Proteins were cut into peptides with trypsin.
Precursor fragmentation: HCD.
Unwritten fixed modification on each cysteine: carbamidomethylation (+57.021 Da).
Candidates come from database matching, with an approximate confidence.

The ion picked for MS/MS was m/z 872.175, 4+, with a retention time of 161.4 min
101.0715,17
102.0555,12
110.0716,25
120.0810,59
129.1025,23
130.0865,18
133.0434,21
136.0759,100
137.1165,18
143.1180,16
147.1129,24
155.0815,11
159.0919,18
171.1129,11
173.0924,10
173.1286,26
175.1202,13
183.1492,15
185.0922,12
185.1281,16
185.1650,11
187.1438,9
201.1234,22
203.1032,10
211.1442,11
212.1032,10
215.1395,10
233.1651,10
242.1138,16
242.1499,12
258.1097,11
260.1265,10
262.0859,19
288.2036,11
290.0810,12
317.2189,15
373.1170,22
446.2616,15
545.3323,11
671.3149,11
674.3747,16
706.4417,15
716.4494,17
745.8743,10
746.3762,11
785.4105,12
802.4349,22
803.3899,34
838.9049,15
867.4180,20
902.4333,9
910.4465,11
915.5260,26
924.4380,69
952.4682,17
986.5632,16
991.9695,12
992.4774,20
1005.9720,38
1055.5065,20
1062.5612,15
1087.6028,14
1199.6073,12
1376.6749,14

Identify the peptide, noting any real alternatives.
LRSSPSFSSLHYQDAGNYVCETALQEVEGLK (very strong, 99%)

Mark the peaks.
136.0759: immonium Y; 924.4380: b17++; 120.0810: immonium F; 1005.9720: b18++; 803.3899: b14++; 915.5260: y8; 173.1286: int(SL-CO); 110.0716: immonium H; 147.1129: y1; 129.1025: y1-H2O; 201.1234: int(SL); 802.4349: y7; 133.0434: immonium C(cam); 1055.5065: b19++; 867.4180: b16++; 262.0859: int(CE-CO); 130.0865: y1-NH3; 101.0715: immonium Q; 143.1180: int(GL-CO); 986.5632: y9; 185.1281: int(AL); 674.3747: y6; 838.9049: b15++; 317.2189: y3; 446.2616: y4; 1062.5612: b10; 1376.6749: y12; 1087.6028: y10; 290.0810: int(CE); 242.1499: int(LQ); 102.0555: immonium E; 185.0922: int(SP); 785.4105: y7-NH3; 746.3762: b13++ iso1; 258.1097: int(QE); 155.0815: int(TA-H2O); 171.1129: int(GL); 545.3323: y5; 745.8743: b13++; 173.0924: int(TA)

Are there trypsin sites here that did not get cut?
1 skipped, after R2.

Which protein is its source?
CD166 antigen (ALCAM, Q13740), residues 373 to 403.